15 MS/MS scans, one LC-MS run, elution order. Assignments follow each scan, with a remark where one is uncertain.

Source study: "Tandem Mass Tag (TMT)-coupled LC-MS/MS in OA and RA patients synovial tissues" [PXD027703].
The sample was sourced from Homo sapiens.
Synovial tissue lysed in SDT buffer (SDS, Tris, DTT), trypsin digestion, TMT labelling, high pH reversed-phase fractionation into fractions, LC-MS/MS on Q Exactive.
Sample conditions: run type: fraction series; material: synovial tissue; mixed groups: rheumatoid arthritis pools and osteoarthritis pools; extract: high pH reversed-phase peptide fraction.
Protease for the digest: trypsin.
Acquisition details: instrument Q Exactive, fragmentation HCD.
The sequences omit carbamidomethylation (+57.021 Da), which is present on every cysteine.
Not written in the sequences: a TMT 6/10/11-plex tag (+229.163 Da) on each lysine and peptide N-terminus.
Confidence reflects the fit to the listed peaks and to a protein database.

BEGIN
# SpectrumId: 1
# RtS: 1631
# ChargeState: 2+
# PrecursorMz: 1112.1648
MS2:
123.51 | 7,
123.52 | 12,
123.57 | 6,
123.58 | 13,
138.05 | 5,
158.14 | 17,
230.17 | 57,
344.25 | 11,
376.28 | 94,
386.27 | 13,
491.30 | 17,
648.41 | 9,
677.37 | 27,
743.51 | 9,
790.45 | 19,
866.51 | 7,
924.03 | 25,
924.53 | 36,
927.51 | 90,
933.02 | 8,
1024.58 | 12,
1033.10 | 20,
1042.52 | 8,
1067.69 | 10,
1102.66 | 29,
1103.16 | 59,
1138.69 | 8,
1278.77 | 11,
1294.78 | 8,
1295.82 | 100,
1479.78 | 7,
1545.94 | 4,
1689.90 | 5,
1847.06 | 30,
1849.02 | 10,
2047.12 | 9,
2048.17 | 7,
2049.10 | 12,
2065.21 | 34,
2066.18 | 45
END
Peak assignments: cleaved tag (230.17), y1 (376.28), b1 (386.27), y2 (491.30), b7++ (648.41), y4 (677.37), y5 (790.45), b11++ (866.51), b12++ (924.03), b12++ 13C (924.53), y6 (927.51), y7 (1042.52), b5 (1067.69), parent-H2O++ (1102.66), parent-NH3++ (1103.16), b7-NH3 (1278.77), b7 (1295.82), y11 (1479.78), b9 (1545.94), b12 (1847.06)
Sequences that fit:
* RKPLNIDHLGEDK isolated at M+1 (confidence 0.99)

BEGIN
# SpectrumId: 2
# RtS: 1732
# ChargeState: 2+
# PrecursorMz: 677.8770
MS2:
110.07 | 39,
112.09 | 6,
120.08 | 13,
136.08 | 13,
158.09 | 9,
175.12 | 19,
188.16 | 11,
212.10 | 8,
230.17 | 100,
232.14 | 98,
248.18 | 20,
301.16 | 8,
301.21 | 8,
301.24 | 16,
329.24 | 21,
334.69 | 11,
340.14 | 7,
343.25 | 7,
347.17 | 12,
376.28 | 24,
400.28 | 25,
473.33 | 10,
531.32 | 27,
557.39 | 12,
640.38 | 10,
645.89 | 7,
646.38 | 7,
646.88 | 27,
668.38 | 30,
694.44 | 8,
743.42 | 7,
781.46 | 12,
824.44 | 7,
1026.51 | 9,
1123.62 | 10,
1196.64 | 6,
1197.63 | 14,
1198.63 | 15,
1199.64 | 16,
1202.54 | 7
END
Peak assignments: immonium H (110.07), immonium R-NH3 (112.09), y1-NH3 (158.09), y1 (175.12), cleaved tag (230.17), y2 (232.14), a1 (301.24), b1 (329.24), int AMH (340.14), y3 (347.17), b2 (400.28), b3 (531.32), a4 (640.38), b4 (668.38), b5 (781.46), y7 (824.44), y9 (1026.51), b8 (1123.62)
Sequences that fit:
* VAMHILNN(+0.98)GR (confidence 0.99)

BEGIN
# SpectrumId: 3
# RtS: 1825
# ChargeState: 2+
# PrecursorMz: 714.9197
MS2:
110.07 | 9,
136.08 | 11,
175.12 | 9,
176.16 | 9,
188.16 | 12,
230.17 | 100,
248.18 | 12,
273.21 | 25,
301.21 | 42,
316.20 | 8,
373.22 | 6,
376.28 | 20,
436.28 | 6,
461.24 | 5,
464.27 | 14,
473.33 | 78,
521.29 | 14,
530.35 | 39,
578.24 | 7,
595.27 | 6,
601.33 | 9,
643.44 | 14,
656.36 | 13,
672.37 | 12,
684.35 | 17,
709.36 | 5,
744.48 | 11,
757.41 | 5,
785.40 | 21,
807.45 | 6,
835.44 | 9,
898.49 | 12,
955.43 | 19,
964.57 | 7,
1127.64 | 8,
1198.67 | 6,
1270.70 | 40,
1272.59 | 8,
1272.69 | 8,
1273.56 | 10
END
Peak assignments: immonium Y (136.08), cleaved tag (230.17), a1 (273.21), b1 (301.21), y1 (376.28), a2 (436.28), b2 (464.27), y2 (473.33), b3 (521.29), y3 (530.35), y4 (643.44), a4 (656.36), b4 (684.35), y5 (744.48), a5 (757.41), b5 (785.40), b6 (898.49), y7 (964.57), y8 (1127.64)
Sequences that fit:
* AYGYTLGPK isolated at M+1 (confidence 0.99)

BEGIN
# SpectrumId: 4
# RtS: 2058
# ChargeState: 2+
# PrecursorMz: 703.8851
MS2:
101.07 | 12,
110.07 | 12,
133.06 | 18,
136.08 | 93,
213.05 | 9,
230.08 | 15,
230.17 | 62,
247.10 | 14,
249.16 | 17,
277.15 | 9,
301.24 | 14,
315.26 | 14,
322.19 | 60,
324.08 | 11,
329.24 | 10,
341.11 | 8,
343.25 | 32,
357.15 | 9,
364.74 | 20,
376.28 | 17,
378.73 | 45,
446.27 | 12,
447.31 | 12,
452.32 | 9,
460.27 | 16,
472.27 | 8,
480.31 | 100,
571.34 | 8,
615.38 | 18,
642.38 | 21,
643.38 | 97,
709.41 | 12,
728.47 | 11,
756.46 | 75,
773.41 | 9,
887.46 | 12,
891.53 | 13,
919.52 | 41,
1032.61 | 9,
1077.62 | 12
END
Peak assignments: immonium Q (101.07), immonium H (110.07), y1 (133.06), immonium Y (136.08), y2-NH3 (230.08), cleaved tag (230.17), y2 (247.10), int YL-CO (249.16), int YL (277.15), a1 (315.26), b1 (343.25), y3-H2O (357.15), b4++ (378.73), a2 (452.32), b5++ (460.27), b2 (480.31), a3 (615.38), b3 (643.38), a4 (728.47), b4 (756.46), a5 (891.53), b5 (919.52), b6 (1032.61)
Sequences that fit:
* IHYLYLQNN (confidence 0.99)

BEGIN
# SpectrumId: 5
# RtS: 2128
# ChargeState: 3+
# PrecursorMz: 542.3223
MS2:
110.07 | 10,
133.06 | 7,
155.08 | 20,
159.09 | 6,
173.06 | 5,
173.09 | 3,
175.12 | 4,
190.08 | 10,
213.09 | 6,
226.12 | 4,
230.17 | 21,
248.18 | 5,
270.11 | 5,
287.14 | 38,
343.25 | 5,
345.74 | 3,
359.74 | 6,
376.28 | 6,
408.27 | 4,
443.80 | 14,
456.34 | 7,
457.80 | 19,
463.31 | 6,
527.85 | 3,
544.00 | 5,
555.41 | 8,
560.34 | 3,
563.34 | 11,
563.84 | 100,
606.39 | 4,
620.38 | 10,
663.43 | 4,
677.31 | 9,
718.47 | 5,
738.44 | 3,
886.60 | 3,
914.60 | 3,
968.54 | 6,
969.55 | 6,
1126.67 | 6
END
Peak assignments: y1 (133.06), int PG (155.08), y2-NH3 (173.06), y2 (190.08), int PD (213.09), cleaved tag (230.17), y3-NH3 (270.11), y3 (287.14), b2++ (359.74), b4++ (457.80), b6++ (563.84), b7++ (620.38), b2 (718.47), b10-NH3++ (738.44), a4 (886.60), b4 (914.60), b6 (1126.67)
Sequences that fit:
* MKPVPDLVPGN (confidence 0.99)

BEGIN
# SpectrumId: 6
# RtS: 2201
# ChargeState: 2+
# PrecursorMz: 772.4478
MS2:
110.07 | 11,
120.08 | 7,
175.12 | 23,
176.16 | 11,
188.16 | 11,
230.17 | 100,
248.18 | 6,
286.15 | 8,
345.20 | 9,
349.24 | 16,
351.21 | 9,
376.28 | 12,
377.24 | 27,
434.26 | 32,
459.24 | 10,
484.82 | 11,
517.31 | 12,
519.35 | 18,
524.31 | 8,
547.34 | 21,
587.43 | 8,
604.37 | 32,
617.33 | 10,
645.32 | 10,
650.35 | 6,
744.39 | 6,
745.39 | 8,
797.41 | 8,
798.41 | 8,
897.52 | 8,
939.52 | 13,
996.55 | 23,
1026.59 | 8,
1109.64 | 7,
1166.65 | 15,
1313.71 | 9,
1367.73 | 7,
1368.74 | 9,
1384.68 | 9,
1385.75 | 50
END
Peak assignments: immonium F (120.08), y1 (175.12), cleaved tag (230.17), y2-NH3 (286.15), a1 (349.24), b1 (377.24), b2 (434.26), y4 (517.31), a3 (519.35), b3 (547.34), b4 (604.37), y8 (939.52), y9 (996.55), b8 (1026.59), y10 (1109.64), y11 (1166.65)
Sequences that fit:
* FGIGPPVETIQR isolated at M+1 (confidence 0.99)

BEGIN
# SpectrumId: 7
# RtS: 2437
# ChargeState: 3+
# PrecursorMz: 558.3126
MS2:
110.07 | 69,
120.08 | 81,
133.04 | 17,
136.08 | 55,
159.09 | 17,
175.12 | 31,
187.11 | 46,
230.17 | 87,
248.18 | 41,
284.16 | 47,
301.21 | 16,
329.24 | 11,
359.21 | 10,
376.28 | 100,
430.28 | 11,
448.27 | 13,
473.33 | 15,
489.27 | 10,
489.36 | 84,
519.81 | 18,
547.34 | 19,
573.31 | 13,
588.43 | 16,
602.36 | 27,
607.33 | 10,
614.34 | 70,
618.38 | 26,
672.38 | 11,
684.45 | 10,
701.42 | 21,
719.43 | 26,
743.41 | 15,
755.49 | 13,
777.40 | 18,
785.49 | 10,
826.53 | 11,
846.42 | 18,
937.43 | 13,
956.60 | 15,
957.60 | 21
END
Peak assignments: immonium F (120.08), immonium C(cam) (133.04), immonium Y (136.08), cleaved tag (230.17), b1 (301.21), y1 (376.28), y5++ (448.27), y2 (489.36), y3 (588.43), b4 (614.34), b5 (777.40), b6 (937.43)
Sequences that fit:
* APTDYCFVLK isolated at M+1 (confidence 0.99)

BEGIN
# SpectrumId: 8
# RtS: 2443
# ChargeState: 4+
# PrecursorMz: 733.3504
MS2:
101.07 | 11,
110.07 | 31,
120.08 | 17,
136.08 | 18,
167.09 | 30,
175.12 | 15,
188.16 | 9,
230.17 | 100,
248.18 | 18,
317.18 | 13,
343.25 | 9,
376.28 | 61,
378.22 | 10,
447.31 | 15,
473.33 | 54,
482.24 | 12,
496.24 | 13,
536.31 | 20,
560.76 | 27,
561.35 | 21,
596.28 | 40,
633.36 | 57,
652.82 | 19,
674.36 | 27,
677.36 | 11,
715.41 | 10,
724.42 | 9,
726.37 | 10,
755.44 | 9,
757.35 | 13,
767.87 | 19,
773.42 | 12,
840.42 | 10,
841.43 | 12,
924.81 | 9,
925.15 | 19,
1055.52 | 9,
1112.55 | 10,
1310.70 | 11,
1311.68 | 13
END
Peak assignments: immonium Q (101.07), immonium H (110.07), immonium F (120.08), immonium Y (136.08), cleaved tag (230.17), y3++ (317.18), y1 (376.28), b6++ (496.24), y2 (536.31), b7++ (560.76), b8++ (596.28), y3 (633.36), b9++ (652.82), b4 (757.35), b11-H2O++ (767.87)
Sequences that fit:
* YGFCPHEALFTMGGNAEGQPCK isolated at M+1 (confidence 0.65)
* YGFCPHEALFTMGGN(+0.98)AEGQPCK (confidence 0.20)

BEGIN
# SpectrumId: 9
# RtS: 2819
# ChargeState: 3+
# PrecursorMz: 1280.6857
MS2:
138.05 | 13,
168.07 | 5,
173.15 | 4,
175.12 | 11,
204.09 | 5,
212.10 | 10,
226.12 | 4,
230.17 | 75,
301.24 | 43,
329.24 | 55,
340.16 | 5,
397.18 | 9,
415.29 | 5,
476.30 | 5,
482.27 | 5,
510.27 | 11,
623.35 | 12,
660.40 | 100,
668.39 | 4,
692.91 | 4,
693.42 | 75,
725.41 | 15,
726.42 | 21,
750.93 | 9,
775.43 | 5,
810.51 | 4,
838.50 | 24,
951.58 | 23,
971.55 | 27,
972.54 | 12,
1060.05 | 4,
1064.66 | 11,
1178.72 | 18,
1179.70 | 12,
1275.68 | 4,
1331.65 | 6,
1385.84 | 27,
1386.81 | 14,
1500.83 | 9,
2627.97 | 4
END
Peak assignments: y1 (175.12), int PN (212.10), cleaved tag (230.17), a1 (301.24), b1 (329.24), int PNQ (340.16), int PNQG (397.18), int GK (415.29), int PNQGI (510.27), int PNQGII (623.35), y6 (660.40), b4 (668.39), y11++ (693.42), b5 (725.41), y12++ (750.93), y7 (775.43), a6 (810.51), b6 (838.50), b7 (951.58), y9 (971.55), b8 (1064.66), b9 (1178.72), y11 (1385.84)
Sequences that fit:
* VPNQGIIINPMLSDETNICN(+0.98)GKPVDGLTTLR isolated at M+1 (confidence 0.90)

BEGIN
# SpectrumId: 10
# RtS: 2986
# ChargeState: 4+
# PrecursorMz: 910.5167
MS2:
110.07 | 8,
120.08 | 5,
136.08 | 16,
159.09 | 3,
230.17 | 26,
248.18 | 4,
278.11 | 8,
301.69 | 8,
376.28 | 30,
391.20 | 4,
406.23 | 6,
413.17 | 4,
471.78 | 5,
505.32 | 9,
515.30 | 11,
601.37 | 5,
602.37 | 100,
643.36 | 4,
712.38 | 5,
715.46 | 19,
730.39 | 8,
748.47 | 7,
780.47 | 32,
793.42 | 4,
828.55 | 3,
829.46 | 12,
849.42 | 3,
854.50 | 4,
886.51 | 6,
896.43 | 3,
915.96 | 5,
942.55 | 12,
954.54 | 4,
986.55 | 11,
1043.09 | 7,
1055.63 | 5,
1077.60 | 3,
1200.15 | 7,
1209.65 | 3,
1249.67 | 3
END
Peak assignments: immonium Y (136.08), cleaved tag (230.17), y1 (376.28), b3 (515.30), b4 (643.36), b5-H2O (712.38), b5 (730.39), b10++ (780.47), b6 (829.46), b7 (942.55), b8 (1055.63)
Sequences that fit:
* AVDQSVLLM(+15.99)KPEAELSVSSVYN(+0.98)LLTVK isolated at M+1 (confidence 0.65)
* AVDQSVLLM(+15.99)KPEAELSVSSVYNLLTVK isolated at M+2 (confidence 0.20)

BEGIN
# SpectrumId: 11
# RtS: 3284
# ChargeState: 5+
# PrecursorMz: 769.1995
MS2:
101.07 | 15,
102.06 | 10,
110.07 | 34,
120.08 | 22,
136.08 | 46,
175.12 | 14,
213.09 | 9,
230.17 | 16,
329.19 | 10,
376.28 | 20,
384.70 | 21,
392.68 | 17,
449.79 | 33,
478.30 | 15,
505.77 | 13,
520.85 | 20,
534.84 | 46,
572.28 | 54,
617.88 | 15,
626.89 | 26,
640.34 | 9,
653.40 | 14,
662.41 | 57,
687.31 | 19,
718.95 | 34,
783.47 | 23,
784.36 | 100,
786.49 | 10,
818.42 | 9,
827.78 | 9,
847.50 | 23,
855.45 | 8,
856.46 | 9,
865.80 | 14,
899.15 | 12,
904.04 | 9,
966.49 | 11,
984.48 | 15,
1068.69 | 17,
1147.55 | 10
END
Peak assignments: immonium Q (101.07), immonium E (102.06), immonium H (110.07), immonium F (120.08), immonium Y (136.08), y1 (175.12), int PD (213.09), cleaved tag (230.17), y6++ (392.68), b4++ (449.79), b5++ (478.30), b6++ (534.84), y4 (572.28), b8-H2O++ (617.88), b8++ (626.89), b9-H2O++ (653.40), b9++ (662.41), y5 (687.31), b10++ (718.95), b11++ (783.47), y6 (784.36), b18+++ (827.78), b12++ (847.50), b19+++ (865.80), b13++ (904.04), y8 (984.48), b6 (1068.69), y9 (1147.55)
Sequences that fit:
* KVPDGLPSALEQLYMEHNNVYTVPDSYFR isolated at M+1 (confidence 0.90)

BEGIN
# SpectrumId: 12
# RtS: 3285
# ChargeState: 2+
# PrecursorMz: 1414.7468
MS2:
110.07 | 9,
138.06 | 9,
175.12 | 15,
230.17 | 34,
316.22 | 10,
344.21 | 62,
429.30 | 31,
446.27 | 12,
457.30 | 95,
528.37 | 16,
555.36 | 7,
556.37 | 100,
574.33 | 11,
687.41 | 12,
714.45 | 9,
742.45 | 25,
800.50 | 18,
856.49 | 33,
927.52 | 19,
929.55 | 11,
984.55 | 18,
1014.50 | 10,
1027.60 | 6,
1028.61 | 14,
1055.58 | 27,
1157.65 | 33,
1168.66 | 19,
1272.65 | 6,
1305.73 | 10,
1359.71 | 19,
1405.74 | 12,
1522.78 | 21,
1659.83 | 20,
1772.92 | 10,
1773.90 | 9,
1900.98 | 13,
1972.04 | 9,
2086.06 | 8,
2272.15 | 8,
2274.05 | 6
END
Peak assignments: immonium H (110.07), y1 (175.12), cleaved tag (230.17), a1 (316.22), b1 (344.21), a2 (429.30), y4 (446.27), b2 (457.30), a3 (528.37), b3 (556.37), y5 (574.33), y6 (687.41), a4 (714.45), b4 (742.45), y7 (800.50), b5 (856.49), b6 (927.52), b7 (984.55), b16++ (1014.50), y9 (1028.61), b8 (1055.58), y10 (1157.65), b9 (1168.66), b10 (1305.73), y12 (1359.71), parent-NH3++ (1405.74), y13 (1522.78), y14 (1659.83), y15 (1772.92), y17 (1900.98), y19 (2086.06), y20 (2272.15)
Sequences that fit:
* NLVWNAGALHYSDEVEIIQGLTR isolated at M+1 (confidence 0.99)

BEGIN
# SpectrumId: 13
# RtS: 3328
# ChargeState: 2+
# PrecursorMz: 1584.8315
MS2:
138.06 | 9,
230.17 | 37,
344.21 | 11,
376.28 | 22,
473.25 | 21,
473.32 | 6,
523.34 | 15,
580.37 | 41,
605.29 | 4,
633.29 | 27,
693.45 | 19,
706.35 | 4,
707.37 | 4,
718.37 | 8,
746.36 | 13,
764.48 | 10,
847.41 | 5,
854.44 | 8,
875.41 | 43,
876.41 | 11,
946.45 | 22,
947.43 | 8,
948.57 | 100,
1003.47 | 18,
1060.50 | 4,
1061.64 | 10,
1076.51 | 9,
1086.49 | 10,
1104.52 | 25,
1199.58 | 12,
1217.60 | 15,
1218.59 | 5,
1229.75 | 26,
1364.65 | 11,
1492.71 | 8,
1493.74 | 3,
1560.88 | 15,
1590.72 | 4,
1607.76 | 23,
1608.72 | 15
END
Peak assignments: cleaved tag (230.17), b1 (344.21), y1 (376.28), b2 (473.25), y2 (523.34), y3 (580.37), a3 (605.29), b3 (633.29), y4 (693.45), a4 (718.37), b4 (746.36), y5 (764.48), b5 (875.41), b6 (946.45), y7 (948.57), b7 (1003.47), y8 (1061.64), b8-H2O (1086.49), b8 (1104.52), b9-H2O (1199.58), b9 (1217.60), y10 (1229.75), b10 (1364.65), b11 (1492.71), y13 (1560.88), b12-NH3 (1590.72), b12 (1607.76)
Sequences that fit:
* NECLEAGTLFQDPSFPAIPSALGFK isolated at M+1 (confidence 0.99)

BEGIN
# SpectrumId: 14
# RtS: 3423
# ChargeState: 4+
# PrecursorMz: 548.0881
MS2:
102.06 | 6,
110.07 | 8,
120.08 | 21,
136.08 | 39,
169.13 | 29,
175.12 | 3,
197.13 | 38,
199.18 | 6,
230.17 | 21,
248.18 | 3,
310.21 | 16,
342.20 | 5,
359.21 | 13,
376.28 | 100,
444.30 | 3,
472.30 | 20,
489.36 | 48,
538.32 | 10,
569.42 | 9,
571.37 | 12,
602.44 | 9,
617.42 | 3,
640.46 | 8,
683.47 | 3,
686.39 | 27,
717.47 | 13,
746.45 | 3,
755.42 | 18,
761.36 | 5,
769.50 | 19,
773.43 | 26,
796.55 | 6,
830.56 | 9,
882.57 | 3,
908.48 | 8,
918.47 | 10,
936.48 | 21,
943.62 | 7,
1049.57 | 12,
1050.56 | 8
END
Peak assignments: immonium E (102.06), immonium Y (136.08), int PV-CO (169.13), int PV (197.13), cleaved tag (230.17), int LPV (310.21), int ILD (342.20), b1 (359.21), y1 (376.28), a2 (444.30), b2 (472.30), y2 (489.36), int PVILD (538.32), b3 (571.37), y3 (602.44), b4 (686.39), y4 (717.47), b5-H2O (755.42), b5 (773.43), y5 (830.56), b6-H2O (918.47), b6 (936.48), b7 (1049.57)
Sequences that fit:
* EIVDSYLPVILDIIK isolated at M+1 (confidence 0.99)

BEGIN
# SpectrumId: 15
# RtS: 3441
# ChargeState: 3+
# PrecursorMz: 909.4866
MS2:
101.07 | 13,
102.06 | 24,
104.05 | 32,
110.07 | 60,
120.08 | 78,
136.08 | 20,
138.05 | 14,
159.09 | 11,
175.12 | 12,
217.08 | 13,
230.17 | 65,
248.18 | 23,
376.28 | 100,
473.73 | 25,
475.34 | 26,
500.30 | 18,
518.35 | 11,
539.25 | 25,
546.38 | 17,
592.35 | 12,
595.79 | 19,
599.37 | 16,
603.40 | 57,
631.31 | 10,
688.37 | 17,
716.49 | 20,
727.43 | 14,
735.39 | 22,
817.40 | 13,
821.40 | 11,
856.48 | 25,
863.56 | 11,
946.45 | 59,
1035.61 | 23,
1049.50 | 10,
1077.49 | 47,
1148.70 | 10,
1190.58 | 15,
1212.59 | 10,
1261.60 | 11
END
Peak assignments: immonium E (102.06), immonium M (104.05), immonium F (120.08), int SE (217.08), cleaved tag (230.17), y1 (376.28), y2 (475.34), y3 (546.38), y4 (603.40), b4 (688.37), y5 (716.49), b5 (817.40), y6 (863.56), b6 (946.45), y8 (1035.61), a7 (1049.50), b7 (1077.49), y9 (1148.70), b8 (1190.58), b9 (1261.60)
Sequences that fit:
* NMNVEEMLASEVLGDFLGAVK isolated at M+2 (confidence 0.99)